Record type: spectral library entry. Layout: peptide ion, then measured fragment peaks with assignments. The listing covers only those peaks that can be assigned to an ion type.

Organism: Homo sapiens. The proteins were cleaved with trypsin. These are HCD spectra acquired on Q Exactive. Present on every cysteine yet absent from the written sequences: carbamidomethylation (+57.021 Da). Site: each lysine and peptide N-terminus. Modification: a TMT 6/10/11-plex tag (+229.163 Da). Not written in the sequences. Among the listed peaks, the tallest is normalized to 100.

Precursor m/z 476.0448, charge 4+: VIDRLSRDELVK
201.124, Intensität 3 = internal LS
230.170, Intensität 47 = intact tag
238.175, Intensität 2 = y2++
301.244, Intensität 11 = a1
329.238, Intensität 19 = b1
357.228, Intensität 15 = b4++
376.275, Intensität 100 = y1
395.569, Intensität 32 = b8+++
438.584, Intensität 19 = b9+++
442.323, Intensität 10 = b2
448.943, Intensität 27 = y9+++
457.285, Intensität 3 = b6++
526.822, Intensität 4 = b7-NH3++
538.319, Intensität 10 = y7++
557.350, Intensität 27 = b3
583.840, Intensität 4 = b8-H2O++
584.338, Intensität 64 = b8-NH3++
588.427, Intensität 16 = y3
594.861, Intensität 18 = y8++
648.859, Intensität 68 = b9-NH3++
696.426, Intensität 4 = b4-NH3
705.402, Intensität 17 = b10-NH3++
717.473, Intensität 3 = y4
721.912, Intensität 8 = y10-NH3++
778.451, Intensität 3 = y11-NH3++
778.955, Intensität 4 = y11-NH3++ iso1
ID confidence: confident, 99%

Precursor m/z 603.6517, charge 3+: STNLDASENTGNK
159.077, Intensität 7 = internal AS
188.103, Intensität 3 = internal TN-CO
189.087, Intensität 3 = internal SE-CO
199.072, Intensität 7 = internal SE-H2O
216.098, Intensität 10 = internal TN
217.083, Intensität 7 = internal SE
229.119, Intensität 7 = internal LD
230.170, Intensität 100 = intact tag
317.203, Intensität 11 = b1
372.715, Intensität 2 = y5-H2O++
376.276, Intensität 51 = y1
400.240, Intensität 2 = b2-H2O
418.251, Intensität 10 = b2
473.294, Intensität 4 = y2-NH3
490.319, Intensität 26 = y2
504.298, Intensität 3 = a3
530.315, Intensität 8 = y3-NH3
532.294, Intensität 63 = b3
547.341, Intensität 51 = y3
617.382, Intensität 12 = a4
630.377, Intensität 3 = y4-H2O
645.377, Intensität 27 = b4
648.388, Intensität 17 = y4
744.424, Intensität 4 = y5-H2O
745.408, Intensität 11 = y5-NH3
760.405, Intensität 89 = b5
762.434, Intensität 12 = y5
831.443, Intensität 27 = b6
874.451, Intensität 3 = y6-NH3
890.480, Intensität 3 = a7
900.464, Intensität 15 = b7-H2O
918.475, Intensität 11 = b7
961.475, Intensität 2 = y7-NH3
1029.499, Intensität 2 = b8-H2O
1047.517, Intensität 3 = b8
1161.554, Intensität 2 = b9
ID confidence: confident, 99%

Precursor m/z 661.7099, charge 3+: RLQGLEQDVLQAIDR
158.092, Intensität 6 = y1-NH3
175.119, Intensität 57 = y1
193.640, Intensität 4 = b1++
230.170, Intensität 20 = intact tag
242.150, Intensität 6 = internal LQ
244.093, Intensität 4 = internal QD
273.120, Intensität 9 = y2-NH3
290.145, Intensität 6 = y2
313.187, Intensität 6 = internal LQA
334.208, Intensität 4 = b4-NH3++
342.721, Intensität 7 = b4++
386.204, Intensität 3 = y3-NH3
399.264, Intensität 4 = b5++
403.229, Intensität 7 = y3
463.785, Intensität 25 = b6++
474.267, Intensität 21 = y4
482.329, Intensität 5 = b2-NH3
527.815, Intensität 9 = b7++
576.816, Intensität 8 = b8-NH3++
584.314, Intensität 5 = y5-H2O
585.329, Intensität 100 = b8++
602.326, Intensität 21 = y5
610.388, Intensität 7 = b3-NH3
634.862, Intensität 25 = b9++
656.038, Intensität 7 = precursor-NH3+++
667.409, Intensität 19 = b4-NH3
684.437, Intensität 4 = b4
691.405, Intensität 10 = b10++
715.410, Intensität 29 = y6
755.434, Intensität 10 = b11++
780.493, Intensität 8 = b5-NH3
797.521, Intensität 4 = b5
814.477, Intensität 20 = y7
898.573, Intensität 5 = a6
905.005, Intensität 4 = b14++
909.537, Intensität 5 = b6-NH3
926.565, Intensität 9 = b6
929.505, Intensität 14 = y8
1040.535, Intensität 6 = y9-NH3
1057.562, Intensität 9 = y9
1169.650, Intensität 17 = b8
1186.606, Intensität 3 = y10
1268.722, Intensität 4 = b9
ID confidence: confident, 99%

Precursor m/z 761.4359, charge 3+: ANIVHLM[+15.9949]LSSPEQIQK
157.097, Intensität 2 = internal SP-CO
185.092, Intensität 2 = internal SP
199.108, Intensität 4 = internal PE-CO
223.155, Intensität 3 = internal HL-CO
227.103, Intensität 9 = internal PE
230.170, Intensität 48 = intact tag
251.150, Intensität 6 = internal HL
258.108, Intensität 3 = internal EQ
261.126, Intensität 11 = internal LM[+15.9949]
273.212, Intensität 3 = a1
301.208, Intensität 6 = b1
355.161, Intensität 18 = internal PEQ
376.276, Intensität 52 = y1
382.734, Intensität 98 = b5++
415.250, Intensität 17 = b2
439.276, Intensität 39 = b6++
468.246, Intensität 4 = internal PEQI
486.325, Intensität 2 = y2-H2O
487.307, Intensität 8 = y2-NH3
500.339, Intensität 17 = a3
504.335, Intensität 43 = y2
512.794, Intensität 53 = b7++
528.335, Intensität 48 = b3
569.335, Intensität 5 = b8++
599.408, Intensität 10 = y3-H2O
603.847, Intensität 6 = b9-H2O++
612.852, Intensität 3 = b9++
617.418, Intensität 23 = y3
627.403, Intensität 100 = b4
728.450, Intensität 7 = y4-NH3
736.468, Intensität 9 = a5
745.477, Intensität 14 = y4
755.427, Intensität 6 = precursor-H2O+++
764.462, Intensität 32 = b5
824.447, Intensität 5 = b13-H2O++
856.509, Intensität 3 = y5-H2O
874.519, Intensität 9 = y5
877.547, Intensität 10 = b6
954.547, Intensität 3 = y6-NH3
960.583, Intensität 4 = b7-CH4SO
971.573, Intensität 37 = y6
1040.589, Intensität 2 = y7-H2O
1058.606, Intensität 11 = y7
1127.622, Intensität 2 = y8-H2O
1145.636, Intensität 13 = y8
1258.718, Intensität 6 = y9
1341.757, Intensität 5 = y10-CH4SO
ID confidence: confident, 99%

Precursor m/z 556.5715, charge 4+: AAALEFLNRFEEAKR
120.081, Intensität 56 = Imm-F
158.092, Intensität 3 = y1-NH3
175.119, Intensität 43 = y1
228.135, Intensität 3 = internal LN
230.170, Intensität 57 = intact tag
243.134, Intensität 5 = internal LE
273.212, Intensität 11 = a1
301.207, Intensität 17 = b1
302.211, Intensität 33 = y3++
344.250, Intensität 6 = a2
366.732, Intensität 17 = y4++
372.244, Intensität 33 = b2
415.286, Intensität 11 = a3
429.303, Intensität 3 = internal AK
443.281, Intensität 100 = b3
504.788, Intensität 10 = y6++
513.626, Intensität 38 = y10+++
552.321, Intensität 6 = precursor-NH3++++
552.569, Intensität 3 = precursor-NH3++++ iso1
574.326, Intensität 5 = y7-NH3++
586.389, Intensität 3 = y3-NH3
603.415, Intensität 3 = y3
608.354, Intensität 3 = b9++
631.346, Intensität 33 = y8-NH3++
641.694, Intensität 12 = y14+++
657.415, Intensität 10 = a5
683.723, Intensität 7 = b14+++
685.409, Intensität 67 = b5
687.889, Intensität 28 = y9-NH3++
746.407, Intensität 13 = b11++
761.422, Intensität 20 = y10-NH3++
769.934, Intensität 8 = y10++
810.931, Intensität 10 = b12++
825.945, Intensität 19 = y11-NH3++
832.479, Intensität 16 = b6
834.457, Intensität 15 = y11++
882.484, Intensität 3 = y12-NH3++
891.008, Intensität 5 = y12++
926.522, Intensität 7 = y13++
953.520, Intensität 6 = y14-NH3++
962.037, Intensität 9 = y14++
962.536, Intensität 12 = y14++ iso1
1008.564, Intensität 6 = y6
ID confidence: confident, 99%

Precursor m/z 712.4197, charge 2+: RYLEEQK
230.170, Intensität 100 = intact tag
376.275, Intensität 16 = y1
386.270, Intensität 17 = b1
504.334, Intensität 15 = y2
532.307, Intensität 6 = b2-NH3
633.376, Intensität 14 = y3
645.389, Intensität 5 = b3-NH3
662.415, Intensität 3 = b3
703.408, Intensität 11 = precursor-H2O++
703.904, Intensität 86 = precursor-NH3++
762.415, Intensität 3 = y4
774.435, Intensität 6 = b4-NH3
791.460, Intensität 16 = b4
875.501, Intensität 11 = y5
892.510, Intensität 5 = a5
903.480, Intensität 11 = b5-NH3
920.502, Intensität 13 = b5
1038.564, Intensität 19 = y6
1048.554, Intensität 4 = b6
ID confidence: confident, 99%